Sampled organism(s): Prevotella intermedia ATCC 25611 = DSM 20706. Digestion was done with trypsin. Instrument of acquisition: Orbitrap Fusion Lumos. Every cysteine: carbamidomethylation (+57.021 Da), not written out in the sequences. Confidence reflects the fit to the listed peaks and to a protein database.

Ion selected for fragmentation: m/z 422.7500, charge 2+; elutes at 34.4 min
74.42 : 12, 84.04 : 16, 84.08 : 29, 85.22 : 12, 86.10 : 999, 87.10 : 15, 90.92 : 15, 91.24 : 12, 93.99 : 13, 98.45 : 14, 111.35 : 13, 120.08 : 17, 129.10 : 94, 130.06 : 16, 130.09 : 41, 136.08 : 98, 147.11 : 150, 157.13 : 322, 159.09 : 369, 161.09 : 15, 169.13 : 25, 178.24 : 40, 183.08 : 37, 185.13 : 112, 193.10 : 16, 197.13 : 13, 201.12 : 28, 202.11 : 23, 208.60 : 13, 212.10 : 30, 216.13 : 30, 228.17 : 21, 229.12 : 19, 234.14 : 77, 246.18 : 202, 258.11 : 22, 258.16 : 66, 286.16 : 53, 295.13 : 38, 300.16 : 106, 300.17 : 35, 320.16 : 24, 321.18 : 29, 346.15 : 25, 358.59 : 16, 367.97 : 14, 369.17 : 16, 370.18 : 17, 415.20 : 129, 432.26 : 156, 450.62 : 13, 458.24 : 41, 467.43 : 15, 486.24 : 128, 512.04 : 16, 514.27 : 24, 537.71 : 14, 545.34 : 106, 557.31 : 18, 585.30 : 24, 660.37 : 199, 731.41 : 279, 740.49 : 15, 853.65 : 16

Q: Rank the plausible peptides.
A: LADIWVK (prob. 0.99)

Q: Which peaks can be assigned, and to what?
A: K-NH3 immonium 84.08 | L/I immonium 86.10 | y_1-H2O 129.10 | y_1-NH3 130.09 | y_1 147.11 | a_2 157.13 | W immonium 159.09 | b_2 185.13 | internal DI-CO 201.12 | y_2-H2O 228.17 | internal DI 229.12 | y_2 246.18 | internal WV-CO 258.16 | internal WV 286.16 | b_3 300.16 | internal IW 300.17 | internal DIW 415.20 | y_3 432.26 | internal ADIW 486.24 | internal DIWV 514.27 | y_4 545.34 | y_5 660.37 | y_6 731.41

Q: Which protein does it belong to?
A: Lipocalin-like domain-containing protein (CUB97_07310, A0A2M8MA30), residues 236 to 242 (not unique: other genes encoding it, 12).